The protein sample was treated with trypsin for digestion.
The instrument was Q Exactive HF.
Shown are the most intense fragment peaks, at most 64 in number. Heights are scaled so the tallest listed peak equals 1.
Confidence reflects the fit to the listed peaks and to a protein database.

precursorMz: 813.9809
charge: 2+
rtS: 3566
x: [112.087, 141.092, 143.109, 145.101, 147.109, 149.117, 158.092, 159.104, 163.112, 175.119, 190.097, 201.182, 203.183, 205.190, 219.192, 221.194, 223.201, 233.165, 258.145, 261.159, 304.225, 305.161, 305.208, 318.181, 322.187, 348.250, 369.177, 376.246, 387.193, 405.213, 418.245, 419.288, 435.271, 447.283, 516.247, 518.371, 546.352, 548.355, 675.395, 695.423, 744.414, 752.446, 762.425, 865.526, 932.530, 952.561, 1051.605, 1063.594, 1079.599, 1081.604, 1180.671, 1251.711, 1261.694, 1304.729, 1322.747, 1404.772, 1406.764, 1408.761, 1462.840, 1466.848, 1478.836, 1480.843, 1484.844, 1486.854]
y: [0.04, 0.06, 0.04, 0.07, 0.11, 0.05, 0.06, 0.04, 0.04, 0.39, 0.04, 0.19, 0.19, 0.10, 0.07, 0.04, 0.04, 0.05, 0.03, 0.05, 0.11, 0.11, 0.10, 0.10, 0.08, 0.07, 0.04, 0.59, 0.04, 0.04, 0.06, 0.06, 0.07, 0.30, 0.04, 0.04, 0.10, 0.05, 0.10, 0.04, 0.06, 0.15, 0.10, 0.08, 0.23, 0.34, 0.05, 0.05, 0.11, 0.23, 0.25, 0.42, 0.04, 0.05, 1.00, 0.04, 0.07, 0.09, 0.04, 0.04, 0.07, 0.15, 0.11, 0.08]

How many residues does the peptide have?
The peptide has 12 residues.

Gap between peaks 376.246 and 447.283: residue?
Spacing 71.037 -> alanine (A), residue mass 71.037.

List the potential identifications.
(itraq8)-AAVESLGFILFR (near certain, 99%)

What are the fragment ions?
ion	m/z
y1	175.119
y2	322.187
y3	435.271
y4	548.355
y5	695.423
y6	752.446
y7	865.526
y8	952.561
y9	1081.604
y10	1180.671
y11	1251.711
b1	376.246
b2	447.283
b3	546.352
b4	675.395
b5	762.425
b7	932.530
b8	1079.599
y1-NH3	158.092
y2-NH3	305.161
y3-NH3	418.245
y9-H2O	1063.594
b5-H2O	744.414
a1	348.250
a2	419.288
a8	1051.605
int FI-CO	233.165
int SLG	258.145
int FI	261.159
int LGF	318.181
int SLGF	405.213
imm R-NH3	112.087

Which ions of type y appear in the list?
y1, y2, y3, y4, y5, y6, y7, y8, y9, y10 and y11.

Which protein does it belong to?
26S proteasome non-ATPase regulatory subunit 1 (PSMD1, A0A452EYN6), residues 617 to 628 (other genes whose proteins hold it: 2).

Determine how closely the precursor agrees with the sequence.
Calculation gives m/z 813.9797, hence an error of +1.5 ppm.